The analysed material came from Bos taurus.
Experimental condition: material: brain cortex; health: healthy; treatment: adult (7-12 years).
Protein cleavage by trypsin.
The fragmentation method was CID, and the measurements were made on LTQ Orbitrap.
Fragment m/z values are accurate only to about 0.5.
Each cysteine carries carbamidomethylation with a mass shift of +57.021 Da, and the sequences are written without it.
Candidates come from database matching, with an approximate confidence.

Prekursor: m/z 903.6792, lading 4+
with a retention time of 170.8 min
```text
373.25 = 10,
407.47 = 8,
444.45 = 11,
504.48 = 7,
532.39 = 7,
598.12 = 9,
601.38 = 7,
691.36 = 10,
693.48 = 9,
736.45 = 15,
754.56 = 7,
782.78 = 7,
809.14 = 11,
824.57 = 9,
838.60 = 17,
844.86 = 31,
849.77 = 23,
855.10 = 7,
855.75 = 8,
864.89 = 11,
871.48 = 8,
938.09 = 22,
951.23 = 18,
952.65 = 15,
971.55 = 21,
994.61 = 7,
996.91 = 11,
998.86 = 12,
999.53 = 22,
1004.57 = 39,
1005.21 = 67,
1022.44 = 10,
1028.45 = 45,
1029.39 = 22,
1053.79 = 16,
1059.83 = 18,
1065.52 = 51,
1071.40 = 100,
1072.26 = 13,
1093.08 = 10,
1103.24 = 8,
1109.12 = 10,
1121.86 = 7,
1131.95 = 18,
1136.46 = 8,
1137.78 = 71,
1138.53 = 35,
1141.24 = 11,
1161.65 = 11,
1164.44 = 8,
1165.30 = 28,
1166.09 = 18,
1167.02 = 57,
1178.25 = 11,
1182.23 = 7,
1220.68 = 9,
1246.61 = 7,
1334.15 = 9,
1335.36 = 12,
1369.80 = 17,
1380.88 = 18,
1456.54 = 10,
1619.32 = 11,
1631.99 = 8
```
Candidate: ISSIQ(deam)ATTAAGSGHPTSCCSAAEIMAVLFFHTMR (confidence 55%); ISSIQATTAAGSGHPTSCCSAAEIMAVLFFHTMR at M+1 (confidence 35%)
The 1 Da shift has two readings: isotope or deamidation.
From protein: Transketolase (TKT, Q6B855)
Protein positions: 24-57
Neutral mass: 3610.688 Da
Marked peaks under the best match: {"y3": 407.47, "b6": 601.38, "y5": 691.36, "y6": 838.60, "b18^2+ or y23-18^3+": 864.89, "y28^3+": 1004.57, "y17^2+ or y29-18^3+": 1022.44, "y29^3+": 1028.45, "b22^2+": 1059.83, "y30-18^3+ or y18^2+": 1065.52, "y30^3+": 1071.40, "b32^3+ or y31-18^3+": 1103.24, "y31^3+": 1109.12, "y9": 1121.86, "y20^2+": 1165.30, "y33^3+": 1167.02, "y24^2+": 1334.15, "y25^2+": 1369.80, "b15": 1380.88}